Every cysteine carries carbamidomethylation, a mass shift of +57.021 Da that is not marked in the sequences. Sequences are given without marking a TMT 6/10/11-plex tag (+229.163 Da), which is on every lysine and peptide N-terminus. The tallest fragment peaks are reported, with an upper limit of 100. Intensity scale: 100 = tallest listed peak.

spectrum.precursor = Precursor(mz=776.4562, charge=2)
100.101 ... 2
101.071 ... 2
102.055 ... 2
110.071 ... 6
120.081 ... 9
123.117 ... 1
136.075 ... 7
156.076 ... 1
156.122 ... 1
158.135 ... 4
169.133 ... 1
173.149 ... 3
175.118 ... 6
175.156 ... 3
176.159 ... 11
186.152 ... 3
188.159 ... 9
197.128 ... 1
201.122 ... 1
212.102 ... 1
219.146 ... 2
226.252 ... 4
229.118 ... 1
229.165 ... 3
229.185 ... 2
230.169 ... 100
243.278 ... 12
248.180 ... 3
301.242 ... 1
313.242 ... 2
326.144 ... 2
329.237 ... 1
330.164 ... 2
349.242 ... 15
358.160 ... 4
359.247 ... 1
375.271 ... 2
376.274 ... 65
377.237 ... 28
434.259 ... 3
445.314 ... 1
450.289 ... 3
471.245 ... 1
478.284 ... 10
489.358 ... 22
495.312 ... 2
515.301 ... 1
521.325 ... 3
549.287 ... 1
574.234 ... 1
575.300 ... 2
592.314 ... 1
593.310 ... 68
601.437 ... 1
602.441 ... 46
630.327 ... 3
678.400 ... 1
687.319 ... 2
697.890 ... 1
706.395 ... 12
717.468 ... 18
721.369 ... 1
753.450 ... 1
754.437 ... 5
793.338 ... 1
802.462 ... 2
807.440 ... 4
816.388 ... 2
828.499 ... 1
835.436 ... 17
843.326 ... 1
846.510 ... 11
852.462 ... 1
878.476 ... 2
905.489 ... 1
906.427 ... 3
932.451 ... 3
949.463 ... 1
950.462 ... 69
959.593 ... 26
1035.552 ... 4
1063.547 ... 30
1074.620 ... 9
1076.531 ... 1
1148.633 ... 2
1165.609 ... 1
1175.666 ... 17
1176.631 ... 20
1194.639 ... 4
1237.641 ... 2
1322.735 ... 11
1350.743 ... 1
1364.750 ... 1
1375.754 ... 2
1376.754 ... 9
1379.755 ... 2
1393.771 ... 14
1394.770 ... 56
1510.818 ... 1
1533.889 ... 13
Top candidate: FTDLEDLIK
Reliability: 99%
Modifications: only the fixed ones; Chemical formula: C66[13C]8H120N12[15N]2O21; Monoisotopic mass: 1550.8962 Da; Mass error: +1.1 ppm; Bonds covered: 8 of 8; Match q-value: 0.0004; Precursor neutral mass: 1550.898 Da
Peak assignments: Imm-E = 102.055, Imm-F = 120.081, internal DL-CO = 201.122, internal DL = 229.118, whole tag = 230.169, internal TDL = 330.164, a_1 = 349.242, internal DLE = 358.160, y_1-NH3 = 359.247, y_1 = 376.274, b_1 = 377.237, a_2 = 450.289, internal LEDL = 471.245, b_2 = 478.284, y_2 = 489.358, b_3-H2O = 575.300, b_3 = 593.310, y_3 = 602.441, a_4 = 678.400, b_4 = 706.395, y_4 = 717.468, a_5 = 807.440, y_5-H2O = 828.499, b_5 = 835.436, y_5 = 846.510, b_6-H2O = 932.451, b_6 = 950.462, y_6 = 959.593, a_7 = 1035.552, b_7 = 1063.547, y_7 = 1074.620, a_8 = 1148.633, y_8 = 1175.666, b_8 = 1176.631

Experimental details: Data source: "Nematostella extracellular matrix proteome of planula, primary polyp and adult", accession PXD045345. Biological source: Nematostella vectensis. Sample details: material: decellularized mesoglea (extracellular matrix). For digestion, trypsin was used. MS/MS acquired on Q Exactive.